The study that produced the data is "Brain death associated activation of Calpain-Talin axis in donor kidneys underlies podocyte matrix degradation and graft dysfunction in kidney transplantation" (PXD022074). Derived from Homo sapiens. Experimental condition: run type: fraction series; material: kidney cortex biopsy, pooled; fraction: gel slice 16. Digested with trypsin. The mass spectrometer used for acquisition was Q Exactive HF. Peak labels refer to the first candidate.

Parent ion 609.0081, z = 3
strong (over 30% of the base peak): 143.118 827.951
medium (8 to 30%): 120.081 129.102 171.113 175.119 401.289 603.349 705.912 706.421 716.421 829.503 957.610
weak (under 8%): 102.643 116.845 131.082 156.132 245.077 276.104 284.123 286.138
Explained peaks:
175.119,y1
401.289,y3
603.349,y5
716.421,y6
829.503,y7
957.610,y8
705.912,y13++
827.951,y15++
171.113,b2
286.138,b3
143.118,a2
245.077,internal DE
284.123,internal EGP
Likeliest peptide: GIDEGPEGLKLISDIIR - 0.99
Precursor mass error: +1.7 ppm; Explained intensity: 77%; Bonds covered: 9 of 16; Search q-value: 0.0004; Protein: Glycerol-3-phosphate dehydrogenase 1-like protein (GPD1L, Q8N335); Protein positions: 123-139; Precursor neutral mass: 1824.002 Da